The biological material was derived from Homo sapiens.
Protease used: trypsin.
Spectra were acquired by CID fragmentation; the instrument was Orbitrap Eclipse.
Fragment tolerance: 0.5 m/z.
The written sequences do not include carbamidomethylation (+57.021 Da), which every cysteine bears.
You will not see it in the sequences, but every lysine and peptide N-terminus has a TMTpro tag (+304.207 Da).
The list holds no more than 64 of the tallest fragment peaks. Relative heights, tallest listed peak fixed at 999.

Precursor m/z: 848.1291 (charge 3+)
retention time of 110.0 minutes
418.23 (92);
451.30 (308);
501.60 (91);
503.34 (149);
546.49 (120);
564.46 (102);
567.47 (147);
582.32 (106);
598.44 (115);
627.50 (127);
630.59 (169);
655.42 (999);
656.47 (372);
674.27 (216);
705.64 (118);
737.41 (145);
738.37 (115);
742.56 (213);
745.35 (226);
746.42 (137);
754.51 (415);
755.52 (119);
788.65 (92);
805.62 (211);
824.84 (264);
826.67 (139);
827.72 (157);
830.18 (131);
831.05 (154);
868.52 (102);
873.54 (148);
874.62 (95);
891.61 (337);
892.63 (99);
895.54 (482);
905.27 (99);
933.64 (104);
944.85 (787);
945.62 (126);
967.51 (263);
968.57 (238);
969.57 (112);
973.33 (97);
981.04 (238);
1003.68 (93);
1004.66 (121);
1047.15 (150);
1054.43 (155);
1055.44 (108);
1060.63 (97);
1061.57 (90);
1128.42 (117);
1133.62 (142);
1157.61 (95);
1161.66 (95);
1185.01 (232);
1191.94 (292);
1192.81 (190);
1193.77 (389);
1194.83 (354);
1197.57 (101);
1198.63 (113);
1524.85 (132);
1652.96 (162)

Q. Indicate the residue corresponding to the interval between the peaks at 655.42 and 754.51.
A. The observed gap, 99.09, agrees with the residue mass of valine (V), 99.07.

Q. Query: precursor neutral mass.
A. 2541.365 Da, i.e. (m/z − 1.00728) × 3.

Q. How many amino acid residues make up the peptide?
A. It has 17 residues.

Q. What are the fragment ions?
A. y1 (451.30), y2 (598.44), y3 (655.42), y4 (754.51), y5 (891.61), y10++ (705.64), b1 (418.23), b2 (546.49), b5 (933.64), b6 (1004.66), b7 (1133.62), b12++ (826.67), b14++ (944.85), b15++ (973.33), y5-H2O (873.54), b9-H2O++ (630.59), y12++ or b4 (805.62), y3 isotope (656.47), y4 isotope (755.52), y5-H2O isotope (874.62), y5 isotope (892.63)

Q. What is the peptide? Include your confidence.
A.
1) LQQMQAESGFVQHVGFK | 99%